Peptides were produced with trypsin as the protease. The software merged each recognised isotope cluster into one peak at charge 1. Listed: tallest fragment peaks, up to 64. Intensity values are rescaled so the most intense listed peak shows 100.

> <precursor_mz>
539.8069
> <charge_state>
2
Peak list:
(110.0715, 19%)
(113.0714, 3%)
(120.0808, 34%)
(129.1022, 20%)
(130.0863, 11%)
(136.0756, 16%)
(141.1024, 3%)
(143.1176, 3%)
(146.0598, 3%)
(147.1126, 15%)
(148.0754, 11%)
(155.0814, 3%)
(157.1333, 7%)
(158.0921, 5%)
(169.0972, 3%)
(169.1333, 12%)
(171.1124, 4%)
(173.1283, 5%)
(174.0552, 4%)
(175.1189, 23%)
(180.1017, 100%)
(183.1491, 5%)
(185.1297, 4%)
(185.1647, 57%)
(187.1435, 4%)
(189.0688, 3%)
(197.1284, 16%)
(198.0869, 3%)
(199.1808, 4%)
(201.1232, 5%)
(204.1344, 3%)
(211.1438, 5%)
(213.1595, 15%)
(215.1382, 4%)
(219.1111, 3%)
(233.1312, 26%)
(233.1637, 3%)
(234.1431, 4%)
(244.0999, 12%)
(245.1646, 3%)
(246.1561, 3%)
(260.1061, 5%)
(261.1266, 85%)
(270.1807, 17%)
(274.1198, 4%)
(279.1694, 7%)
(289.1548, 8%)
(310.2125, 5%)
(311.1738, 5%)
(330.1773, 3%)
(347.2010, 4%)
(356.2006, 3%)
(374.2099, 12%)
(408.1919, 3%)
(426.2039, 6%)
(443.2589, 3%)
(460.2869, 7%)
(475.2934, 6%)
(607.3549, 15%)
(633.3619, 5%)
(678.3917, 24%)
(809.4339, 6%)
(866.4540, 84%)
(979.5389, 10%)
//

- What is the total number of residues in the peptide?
  It contains 10 residues.

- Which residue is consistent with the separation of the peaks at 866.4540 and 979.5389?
  The residue matching the gap of 113.0849 is leucine or isoleucine (L/I), residue mass 113.0841.

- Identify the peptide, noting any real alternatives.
  VLGMAFLTAR - high, 99%

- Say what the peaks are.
  120.0808 imm. F | 158.0921 y1-NH3 | 175.1189 y1 | 185.1647 a2 | 213.1595 b2 | 246.1561 y2 | 260.1061 internal GMA | 270.1807 b3 | 330.1773 y3-NH3 | 347.2010 y3 | 443.2589 y4-NH3 | 460.2869 y4 | 607.3549 y5 | 678.3917 y6 | 809.4339 y7 | 866.4540 y8 | 979.5389 y9

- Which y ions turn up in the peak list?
  y1, y2, y3, y4, y5, y6, y7, y8 and y9.

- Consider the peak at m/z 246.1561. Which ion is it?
  mz=246.1561; ion=y2; description=the last 2 residues (AR), charge 1+